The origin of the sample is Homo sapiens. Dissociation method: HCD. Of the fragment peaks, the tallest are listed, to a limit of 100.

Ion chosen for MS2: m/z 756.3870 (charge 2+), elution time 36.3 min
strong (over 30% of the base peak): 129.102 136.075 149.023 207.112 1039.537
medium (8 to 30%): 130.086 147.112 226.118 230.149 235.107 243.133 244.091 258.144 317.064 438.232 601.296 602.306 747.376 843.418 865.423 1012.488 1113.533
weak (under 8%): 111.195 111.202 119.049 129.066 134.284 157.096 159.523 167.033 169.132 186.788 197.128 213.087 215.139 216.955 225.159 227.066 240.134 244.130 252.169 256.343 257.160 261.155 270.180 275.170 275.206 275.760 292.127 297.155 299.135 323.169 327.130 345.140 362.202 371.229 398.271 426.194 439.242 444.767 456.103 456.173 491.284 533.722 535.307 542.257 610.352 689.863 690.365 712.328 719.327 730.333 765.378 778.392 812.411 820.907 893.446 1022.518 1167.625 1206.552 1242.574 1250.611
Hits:
  DQTKPVLEYYQK (firm)
PTMs: none
Monoisotopic mass: 1510.7668 Da
Error: -4.8 ppm
Backbone bonds with an ion: 9 of 11
Neutral mass: 1510.759 Da
Fragment assignments:
* 147.112 = y1
* 275.170 = y2
* 438.232 = y3
* 601.296 = y4
* 730.333 = y5
* 843.418 = y6
* 1039.537 = y8
* 1167.625 = y9
* 244.091 = b2
* 345.140 = b3
* 129.102 = y1-H2O
* 130.086 = y1-NH3
* 257.160 = y2-H2O
* 258.144 = y2-NH3
* 712.328 = y5-H2O
* 1022.518 = y8-NH3
* 689.863 = y11-H2O++
* 690.365 = y11-NH3++
* 227.066 = b2-NH3
* 327.130 = b3-H2O
* 747.376 = precursor-H2O++
* 456.173 = int(EYY)
* 765.378 = int(PVLEYY)
* 136.075 = imm. Y